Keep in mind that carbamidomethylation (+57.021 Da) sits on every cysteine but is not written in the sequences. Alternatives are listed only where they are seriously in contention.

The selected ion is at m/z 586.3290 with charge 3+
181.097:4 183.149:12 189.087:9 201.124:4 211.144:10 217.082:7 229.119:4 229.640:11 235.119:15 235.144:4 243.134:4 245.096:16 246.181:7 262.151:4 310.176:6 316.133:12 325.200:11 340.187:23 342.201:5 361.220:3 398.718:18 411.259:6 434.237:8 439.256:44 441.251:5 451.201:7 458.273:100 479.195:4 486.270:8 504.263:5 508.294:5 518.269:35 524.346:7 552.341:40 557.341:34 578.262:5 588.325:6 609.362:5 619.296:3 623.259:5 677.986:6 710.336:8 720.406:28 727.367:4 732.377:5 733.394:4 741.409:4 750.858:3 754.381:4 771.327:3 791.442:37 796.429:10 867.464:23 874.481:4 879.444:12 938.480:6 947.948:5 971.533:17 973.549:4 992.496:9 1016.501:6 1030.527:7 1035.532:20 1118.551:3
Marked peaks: 229.640 is y4²⁺ | 262.151 is y2 | 316.133 is int(PM[Oxidation]A) | 340.187 is int(PIE) | 342.201 is int(IEV) | 361.220 is y3 | 439.256 is int(PIEV) | 441.251 is y4-NH3 | 458.273 is y4 | 479.195 is int(PM[Oxidation]AY) | 486.270 is y9-CH4SO²⁺ | 518.269 is y9²⁺ | 552.341 is int(PIEVI) | 557.341 is y5 | 578.262 is int(PM[Oxidation]AYV) | 609.362 is b6 | 720.406 is y6 | 791.442 is y7 | 874.481 is y8-CH4SO | 938.480 is y8 | 971.533 is y9-CH4SO | 1035.532 is y9
Hits: {"GIPIEVIPM[Oxidation]AYVPVSR": "99%"}
Mods: oxidation on M9
Calculated mass: 1755.9593 Da
Error: +3.3 ppm
Bonds covered: 9 of 15
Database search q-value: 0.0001
Protein match: Ribose-5-phosphate isomerase (RPIA, P49247)
Protein positions: 212-227
Species: Homo sapiens
Measured neutral mass: 1755.965 Da
Residues whose order the peaks leave open: G1-V6, S15-R16
Further peaks fit a co-eluting peptide: TDPHLCDFLETHFLDEEVK [z=4] - 217.082 is b2 | 246.181 is y2 | 619.296 is y5 | 732.377 is y6 | 879.444 is y7 | 1016.501 is y8

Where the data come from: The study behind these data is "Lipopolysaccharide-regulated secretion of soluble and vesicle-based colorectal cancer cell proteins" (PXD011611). Biological source: Homo sapiens. Sample conditions: health: colorectal cancer. The protease used was trypsin. Mass spectrometer Q Exactive, fragmentation HCD.